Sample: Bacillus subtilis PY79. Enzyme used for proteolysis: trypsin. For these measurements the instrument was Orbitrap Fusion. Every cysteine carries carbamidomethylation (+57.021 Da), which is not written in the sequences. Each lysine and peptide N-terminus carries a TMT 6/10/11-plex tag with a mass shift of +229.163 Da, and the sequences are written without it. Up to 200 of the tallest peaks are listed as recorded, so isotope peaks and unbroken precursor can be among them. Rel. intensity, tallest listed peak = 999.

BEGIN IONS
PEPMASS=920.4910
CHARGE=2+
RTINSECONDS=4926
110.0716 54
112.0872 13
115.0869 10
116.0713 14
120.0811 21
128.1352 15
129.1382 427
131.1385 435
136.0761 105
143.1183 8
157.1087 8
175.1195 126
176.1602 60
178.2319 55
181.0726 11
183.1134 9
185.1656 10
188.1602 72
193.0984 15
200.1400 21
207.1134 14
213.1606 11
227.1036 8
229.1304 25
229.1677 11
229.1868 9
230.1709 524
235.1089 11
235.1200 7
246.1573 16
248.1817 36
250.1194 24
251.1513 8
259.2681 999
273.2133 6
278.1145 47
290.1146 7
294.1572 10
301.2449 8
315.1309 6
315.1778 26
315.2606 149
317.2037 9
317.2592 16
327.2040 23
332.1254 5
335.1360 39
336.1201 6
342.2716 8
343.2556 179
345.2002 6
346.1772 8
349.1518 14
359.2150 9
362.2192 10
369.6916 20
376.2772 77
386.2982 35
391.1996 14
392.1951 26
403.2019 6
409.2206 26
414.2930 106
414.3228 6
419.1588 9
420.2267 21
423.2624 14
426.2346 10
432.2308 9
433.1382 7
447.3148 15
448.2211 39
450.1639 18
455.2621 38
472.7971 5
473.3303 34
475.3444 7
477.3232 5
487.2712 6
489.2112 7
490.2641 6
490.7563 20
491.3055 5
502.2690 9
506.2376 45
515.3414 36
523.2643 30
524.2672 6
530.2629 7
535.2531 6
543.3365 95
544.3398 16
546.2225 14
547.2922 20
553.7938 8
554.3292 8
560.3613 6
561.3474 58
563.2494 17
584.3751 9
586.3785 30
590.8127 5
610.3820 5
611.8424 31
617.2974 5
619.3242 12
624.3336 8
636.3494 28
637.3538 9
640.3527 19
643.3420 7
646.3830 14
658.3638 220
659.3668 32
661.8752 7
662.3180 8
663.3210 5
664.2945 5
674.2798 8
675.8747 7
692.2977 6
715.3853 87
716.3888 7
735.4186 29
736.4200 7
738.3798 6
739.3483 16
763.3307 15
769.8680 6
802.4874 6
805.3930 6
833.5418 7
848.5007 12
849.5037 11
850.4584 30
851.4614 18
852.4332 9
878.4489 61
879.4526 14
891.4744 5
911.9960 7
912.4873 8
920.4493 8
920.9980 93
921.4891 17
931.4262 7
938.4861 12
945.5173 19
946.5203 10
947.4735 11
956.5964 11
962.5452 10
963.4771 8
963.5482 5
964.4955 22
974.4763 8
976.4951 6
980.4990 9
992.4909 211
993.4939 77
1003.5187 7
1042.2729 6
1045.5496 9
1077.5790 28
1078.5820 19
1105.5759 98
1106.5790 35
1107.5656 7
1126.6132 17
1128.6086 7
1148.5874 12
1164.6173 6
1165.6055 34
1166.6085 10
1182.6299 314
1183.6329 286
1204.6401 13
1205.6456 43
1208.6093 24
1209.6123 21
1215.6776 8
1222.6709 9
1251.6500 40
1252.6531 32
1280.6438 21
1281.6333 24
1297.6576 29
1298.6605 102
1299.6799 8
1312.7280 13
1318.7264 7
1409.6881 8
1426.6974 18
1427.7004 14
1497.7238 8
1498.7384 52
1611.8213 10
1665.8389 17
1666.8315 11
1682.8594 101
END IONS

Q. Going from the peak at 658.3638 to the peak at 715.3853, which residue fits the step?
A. The spacing of 57.0215 matches glycine (G), whose residue mass is 57.0215.

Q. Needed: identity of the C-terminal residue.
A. It is arginine (R).

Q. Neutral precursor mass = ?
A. The expression (m/z − 1.00728) × 2 evaluates to 1838.967 Da.

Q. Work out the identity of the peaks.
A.
cleaved tag: 230.1709
reporter: 131.1385
reporter: 129.1382
y10: 1182.6299
y10 iso1: 1183.6329
b4: 658.3638
b7: 992.4909
b1: 343.2556
a1: 315.2606
y1: 175.1195
b2: 414.2930
Imm-Y: 136.0761
b8: 1105.5759
b3: 543.3365
b5: 715.3853
b7 iso1: 993.4939
b6: 878.4489
internal-YN: 278.1145
y4-NH3: 506.2376
internal-GYN: 335.1360
internal-GYNI: 448.2211
a3: 515.3414
b8 iso1: 1106.5790
a2: 386.2982
y10-NH3: 1165.6055
b4 iso1: 659.3668
a6: 850.4584
y4: 523.2643
y6: 735.4186
y11: 1297.6576
a8: 1077.5790
y5: 636.3494
y3-NH3: 392.1951
y3: 409.2206
y2-NH3: 229.1304
internal-YN-CO: 250.1194
internal-NIV: 327.2040
a7: 964.4955
b4-H2O: 640.3527
a8 iso1: 1078.5820
y8-NH3: 945.5173
y12: 1426.6974
internal-N[Deamidated]GYN: 450.1639
a6 iso1: 851.4614
b3 iso1: 544.3398
y2: 246.1573
reporter: 128.1352
b6 iso1: 879.4526
internal-YA-CO: 207.1134
y12 iso1: 1427.7004
internal-YNI: 391.1996
internal-NYA: 349.1518
b9: 1204.6401
Imm-R-NH3: 112.0872
y7: 848.5007
y5-NH3: 619.3242
internal-YA: 235.1089
y7 iso1: 849.5037
internal-IV: 213.1606
y10-NH3 iso1: 1166.6085
y8: 962.5452
y8-NH3 iso1: 946.5203
internal-IV-CO: 185.1656
y5 iso1: 637.3538
y1-H2O: 157.1087
b7-H2O: 974.4763
b5 iso1: 716.3888
y6 iso1: 736.4200
internal-YNIV: 490.2641
y4 iso1: 524.2672
internal-N[Deamidated]GY: 336.1201
y8 iso1: 963.5482

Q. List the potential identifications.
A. LAEN[Deamidated]GYNIVINYAR
Estimated confidence: 99%
Lower-ranked matches: n/a

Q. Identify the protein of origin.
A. Enoyl-[acyl-carrier-protein] reductase [NADPH] FabL (fabL, P71079), residues 24 to 37.

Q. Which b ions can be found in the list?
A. b1, b2, b3, b4, b5, b6, b7, b8 and b9.